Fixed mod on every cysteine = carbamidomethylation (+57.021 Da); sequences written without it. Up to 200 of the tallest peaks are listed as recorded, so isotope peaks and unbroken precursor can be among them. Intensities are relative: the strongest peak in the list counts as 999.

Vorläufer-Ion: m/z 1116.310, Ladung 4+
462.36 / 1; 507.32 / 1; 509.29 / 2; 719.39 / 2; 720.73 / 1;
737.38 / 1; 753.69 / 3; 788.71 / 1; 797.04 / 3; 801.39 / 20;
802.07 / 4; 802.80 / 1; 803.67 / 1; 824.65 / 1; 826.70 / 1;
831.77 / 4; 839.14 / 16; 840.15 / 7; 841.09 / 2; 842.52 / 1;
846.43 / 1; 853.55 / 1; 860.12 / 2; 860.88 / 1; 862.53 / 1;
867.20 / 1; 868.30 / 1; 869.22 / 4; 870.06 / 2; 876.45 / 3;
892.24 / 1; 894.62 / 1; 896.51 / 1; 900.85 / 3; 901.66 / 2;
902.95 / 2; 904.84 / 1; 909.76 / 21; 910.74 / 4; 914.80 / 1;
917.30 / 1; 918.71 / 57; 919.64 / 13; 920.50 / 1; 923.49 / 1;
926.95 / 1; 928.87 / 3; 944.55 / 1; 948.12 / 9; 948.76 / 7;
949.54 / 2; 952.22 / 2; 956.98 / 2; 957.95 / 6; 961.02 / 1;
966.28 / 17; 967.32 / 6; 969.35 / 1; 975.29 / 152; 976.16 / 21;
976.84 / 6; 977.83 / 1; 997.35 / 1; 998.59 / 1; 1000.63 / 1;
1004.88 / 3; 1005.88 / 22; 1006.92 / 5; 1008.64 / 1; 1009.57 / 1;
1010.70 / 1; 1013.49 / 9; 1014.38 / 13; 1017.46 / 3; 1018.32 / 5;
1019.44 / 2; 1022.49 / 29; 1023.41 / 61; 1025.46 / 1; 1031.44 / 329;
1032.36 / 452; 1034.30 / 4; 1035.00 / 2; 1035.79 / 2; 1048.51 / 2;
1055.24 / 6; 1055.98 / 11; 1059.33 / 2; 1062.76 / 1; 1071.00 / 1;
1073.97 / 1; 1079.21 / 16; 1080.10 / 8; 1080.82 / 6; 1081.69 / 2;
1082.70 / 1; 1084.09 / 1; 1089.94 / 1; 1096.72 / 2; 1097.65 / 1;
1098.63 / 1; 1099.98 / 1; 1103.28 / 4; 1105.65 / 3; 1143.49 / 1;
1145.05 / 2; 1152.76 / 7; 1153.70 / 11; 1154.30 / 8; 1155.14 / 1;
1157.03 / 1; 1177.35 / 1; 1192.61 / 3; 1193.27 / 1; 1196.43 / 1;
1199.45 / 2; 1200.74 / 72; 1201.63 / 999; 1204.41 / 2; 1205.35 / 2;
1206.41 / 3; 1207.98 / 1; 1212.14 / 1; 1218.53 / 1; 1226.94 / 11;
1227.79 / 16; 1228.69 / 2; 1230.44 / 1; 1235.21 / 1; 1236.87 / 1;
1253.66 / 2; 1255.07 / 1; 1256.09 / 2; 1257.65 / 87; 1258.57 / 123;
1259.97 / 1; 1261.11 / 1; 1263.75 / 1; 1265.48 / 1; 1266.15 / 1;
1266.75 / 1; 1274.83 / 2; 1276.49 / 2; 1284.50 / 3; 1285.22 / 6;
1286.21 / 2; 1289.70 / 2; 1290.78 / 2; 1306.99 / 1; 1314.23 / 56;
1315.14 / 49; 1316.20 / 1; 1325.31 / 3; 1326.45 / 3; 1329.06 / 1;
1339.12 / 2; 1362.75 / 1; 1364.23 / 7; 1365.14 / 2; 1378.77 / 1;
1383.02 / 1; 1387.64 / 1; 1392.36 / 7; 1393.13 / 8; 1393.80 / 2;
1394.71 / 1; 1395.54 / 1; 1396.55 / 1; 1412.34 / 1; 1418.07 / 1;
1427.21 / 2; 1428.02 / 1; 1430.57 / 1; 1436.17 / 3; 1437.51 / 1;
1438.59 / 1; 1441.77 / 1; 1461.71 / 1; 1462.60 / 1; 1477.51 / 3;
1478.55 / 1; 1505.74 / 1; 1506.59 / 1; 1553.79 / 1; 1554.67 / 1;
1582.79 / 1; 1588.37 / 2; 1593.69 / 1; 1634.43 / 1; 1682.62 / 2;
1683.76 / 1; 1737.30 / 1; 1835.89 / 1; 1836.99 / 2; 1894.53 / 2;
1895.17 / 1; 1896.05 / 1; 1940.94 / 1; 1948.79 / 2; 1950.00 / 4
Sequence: HLEEPLSLQELDTSSGVLLPFFDPDTNIVYLCGKGDSSIR, toss-up, 60%
Precursor neutral mass: 4461.211 Da
Interpreted peaks:
* 1005.88 = y(18)²⁺
* 1257.65 = y(22)²⁺
* 1314.23 = y(23)²⁺ +L
* 909.76 = y(24)³⁺ +V
* 918.71 = b(17)²⁺
* 975.29 = b(18)²⁺ +L
* 1031.44 = b(19)²⁺ +L
* 1022.49 = b(19)-H2O²⁺

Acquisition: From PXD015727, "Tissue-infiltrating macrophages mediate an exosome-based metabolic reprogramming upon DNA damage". The biological source of the sample is Mus musculus. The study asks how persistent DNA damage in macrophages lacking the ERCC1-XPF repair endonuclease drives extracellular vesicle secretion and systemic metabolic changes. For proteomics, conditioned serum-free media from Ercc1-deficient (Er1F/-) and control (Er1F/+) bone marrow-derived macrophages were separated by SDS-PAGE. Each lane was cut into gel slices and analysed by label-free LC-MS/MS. Sample conditions: run type: fraction series; material: bone marrow-derived macrophage conditioned medium; medium: serum-free medium; time: 24 hours culture; extract: SDS-PAGE gel slices, in-gel trypsin digest. Proteins were subjected to digestion with trypsin. Note that the instrument was LTQ Orbitrap. Fragments were measured at unit resolution, so match them within 0.5 m/z.